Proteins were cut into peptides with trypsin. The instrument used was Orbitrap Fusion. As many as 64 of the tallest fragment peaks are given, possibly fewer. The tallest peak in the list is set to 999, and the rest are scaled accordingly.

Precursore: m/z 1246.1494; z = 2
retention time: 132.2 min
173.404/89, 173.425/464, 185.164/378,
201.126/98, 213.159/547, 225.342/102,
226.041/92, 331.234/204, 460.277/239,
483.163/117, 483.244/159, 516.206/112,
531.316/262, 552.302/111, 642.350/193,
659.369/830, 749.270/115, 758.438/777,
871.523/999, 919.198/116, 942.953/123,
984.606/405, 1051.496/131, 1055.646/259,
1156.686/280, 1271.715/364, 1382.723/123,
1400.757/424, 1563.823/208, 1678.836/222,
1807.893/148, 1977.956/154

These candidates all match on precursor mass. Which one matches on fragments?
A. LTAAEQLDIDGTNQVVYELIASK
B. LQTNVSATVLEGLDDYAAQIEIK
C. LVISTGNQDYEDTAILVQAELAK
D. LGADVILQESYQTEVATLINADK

Select C (LVISTGNQDYEDTAILVQAELAK). Matches among the b and y ions: 0 for A, 0 for B, 15 for C and 0 for D.

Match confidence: firm, 99%
Assignments: {"a2": 185.164, "b2": 213.159, "y3": 331.234, "y4": 460.277, "y5": 531.316, "y6-NH3": 642.350, "y6": 659.369, "y7": 758.438, "y8": 871.523, "y9": 984.606, "y10": 1055.646, "y11": 1156.686, "y12": 1271.715, "y13": 1400.757, "y14": 1563.823, "y15": 1678.836, "y18": 1977.956}